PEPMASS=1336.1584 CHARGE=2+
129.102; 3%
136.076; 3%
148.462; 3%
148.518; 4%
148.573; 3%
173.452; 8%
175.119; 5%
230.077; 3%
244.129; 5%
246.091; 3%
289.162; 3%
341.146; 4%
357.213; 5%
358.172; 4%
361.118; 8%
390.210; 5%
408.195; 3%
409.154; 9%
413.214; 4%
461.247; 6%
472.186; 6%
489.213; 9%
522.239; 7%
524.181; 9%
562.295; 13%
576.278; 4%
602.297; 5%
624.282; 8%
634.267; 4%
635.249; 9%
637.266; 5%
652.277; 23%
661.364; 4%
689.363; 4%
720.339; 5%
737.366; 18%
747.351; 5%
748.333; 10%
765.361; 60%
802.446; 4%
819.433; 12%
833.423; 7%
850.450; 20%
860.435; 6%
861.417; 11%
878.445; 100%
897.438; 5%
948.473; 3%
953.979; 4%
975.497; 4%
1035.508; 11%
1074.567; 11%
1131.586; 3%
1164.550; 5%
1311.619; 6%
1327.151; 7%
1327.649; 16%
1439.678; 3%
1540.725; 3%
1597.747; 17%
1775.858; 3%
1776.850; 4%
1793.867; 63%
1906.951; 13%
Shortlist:
1. KDNMYILPVGTQFESEGTVTATNR - 99%
Molecular formula: C115H183N31O40S
Error: +2.4 ppm
Bond coverage: 21 of 23
Taxon: Sulfurospirillum multivorans
Stretches of unproven order: K1-D2, G17-T18
Fragment ions: y_1 (175.119) | y_2 (289.162) | y_3 (390.210) | y_4 (461.247) | y_5 (562.295) | y_6 (661.364) | y_8 (819.433) | y_9 (948.473) | y_10 (1035.508) | y_11 (1164.550) | y_12 (1311.619) | y_13 (1439.678) | y_13^2 (720.339) | y_14 (1540.725) | y_15 (1597.747) | y_17 (1793.867) | y_17^2 (897.438) | y_18 (1906.951) | y_18^2 (953.979) | b_2 (244.129) | b_3 (358.172) | b_4 (489.213) | b_5 (652.277) | b_6 (765.361) | b_7 (878.445) | b_8 (975.497) | b_9 (1074.567) | b_10 (1131.586) | y_17-H2O (1775.858) | y_17-NH3 (1776.850) | b_3-NH3 (341.146) | b_4-NH3 (472.186) | b_5-H2O (634.267) | b_5-NH3 (635.249) | b_6-H2O (747.351) | b_6-NH3 (748.333) | b_7-H2O (860.435) | b_7-NH3 (861.417) | a_5 (624.282) | a_6 (737.366) | a_7 (850.450) | precursor-H2O^2 (1327.151) | precursor-NH3^2 (1327.649) | DN internal (230.077) | NM internal (246.091) | DNM internal (361.118) | MYI internal (408.195) | NMY internal (409.154) | NMYI internal (522.239) | DNMY internal (524.181) | Imm-Y (136.076)

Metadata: The study's record names Sulfurospirillum multivorans and Sulfurospirillum cavolei NBRC 109482. The sample: material: cells; extract: crude extract, short SDS gel cleanup. Proteins were cut into peptides with trypsin. Instrument used: Orbitrap Fusion. Fragmentation used: HCD.